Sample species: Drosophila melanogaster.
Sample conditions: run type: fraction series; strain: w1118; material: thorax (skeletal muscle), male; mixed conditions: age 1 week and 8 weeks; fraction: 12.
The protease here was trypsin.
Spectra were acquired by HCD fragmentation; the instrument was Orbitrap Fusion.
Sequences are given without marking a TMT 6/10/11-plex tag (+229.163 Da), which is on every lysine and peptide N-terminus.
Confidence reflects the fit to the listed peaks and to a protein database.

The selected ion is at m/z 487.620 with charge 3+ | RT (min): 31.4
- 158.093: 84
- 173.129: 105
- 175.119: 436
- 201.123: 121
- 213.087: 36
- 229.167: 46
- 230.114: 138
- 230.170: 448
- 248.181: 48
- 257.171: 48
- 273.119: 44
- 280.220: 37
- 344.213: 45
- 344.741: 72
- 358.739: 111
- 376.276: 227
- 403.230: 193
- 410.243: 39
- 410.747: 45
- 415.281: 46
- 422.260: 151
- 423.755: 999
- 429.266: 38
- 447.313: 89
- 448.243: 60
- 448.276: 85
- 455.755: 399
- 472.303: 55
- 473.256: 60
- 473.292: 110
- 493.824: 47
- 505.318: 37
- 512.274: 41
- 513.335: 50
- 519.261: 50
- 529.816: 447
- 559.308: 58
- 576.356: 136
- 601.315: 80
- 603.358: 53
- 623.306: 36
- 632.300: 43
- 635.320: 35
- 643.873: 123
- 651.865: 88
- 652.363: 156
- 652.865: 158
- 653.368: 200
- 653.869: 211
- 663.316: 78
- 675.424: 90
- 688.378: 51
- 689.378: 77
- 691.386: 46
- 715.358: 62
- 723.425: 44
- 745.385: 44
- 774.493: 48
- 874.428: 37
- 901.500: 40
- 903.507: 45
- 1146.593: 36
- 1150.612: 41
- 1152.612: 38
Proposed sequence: KEINDIDR (99%)
PTMs: only the fixed ones | Molecular formula: C57[13C]8H111N15[15N]2O20 | Theoretical neutral mass: 1459.8400 Da | Bonds covered: 6 of 7 | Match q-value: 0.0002 | Observed mass: 1459.838 Da
Identified fragments: 175.12 -> y1 | 403.23 -> y3 | 632.30 -> y5 | 745.39 -> y6 | 874.43 -> y7 | 358.74 -> b2²⁺ | 415.28 -> b3²⁺ | 472.30 -> b4²⁺ | 529.82 -> b5²⁺ | 643.87 -> b7²⁺ | 158.09 -> y1-NH3 | 273.12 -> y2-NH3 | 230.17 -> whole tag